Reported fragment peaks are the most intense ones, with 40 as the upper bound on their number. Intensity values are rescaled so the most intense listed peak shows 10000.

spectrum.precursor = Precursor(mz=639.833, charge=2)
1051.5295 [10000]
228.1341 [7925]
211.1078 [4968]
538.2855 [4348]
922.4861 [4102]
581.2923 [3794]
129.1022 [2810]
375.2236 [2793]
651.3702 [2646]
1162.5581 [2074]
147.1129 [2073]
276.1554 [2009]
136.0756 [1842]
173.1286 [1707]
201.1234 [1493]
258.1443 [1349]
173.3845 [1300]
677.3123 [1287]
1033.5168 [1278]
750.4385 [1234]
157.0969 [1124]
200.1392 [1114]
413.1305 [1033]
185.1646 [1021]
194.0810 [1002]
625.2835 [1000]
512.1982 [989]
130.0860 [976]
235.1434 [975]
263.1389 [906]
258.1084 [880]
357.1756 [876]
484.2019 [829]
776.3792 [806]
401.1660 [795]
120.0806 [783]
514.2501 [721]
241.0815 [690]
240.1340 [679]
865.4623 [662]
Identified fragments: 147.1129 y1, 276.1554 y2, 375.2236 y3, 538.2855 y4, 651.3702 y5, 750.4385 y6, 865.4623 y7, 922.4861 y8, 1051.5295 y9, 228.1341 b2, 357.1756 b3, 129.1022 y1-H2O, 130.0860 y1-NH3, 258.1443 y2-H2O, 1033.5168 y9-H2O, 1162.5581 y10-NH3, 581.2923 y10-H2O++, 211.1078 b2-NH3, 512.1982 b5-NH3, 200.1392 a2, 235.1434 internal YV-CO, 258.1084 internal QE, 263.1389 internal YV, 401.1660 internal EGDV, 136.0756 Y immonium
Likeliest peptide: VQEGDVIYVEK (high)
Modifications: none
Elemental formula: C57H91N13O20
Bond coverage: 9 of 10
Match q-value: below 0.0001
Measured neutral mass: 1277.651 Da

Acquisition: Sample conditions: organism: human gut microbiota; material: fecal microbes (stool). Protease used: trypsin. Instrument used: Orbitrap Fusion. Fragmentation used: HCD.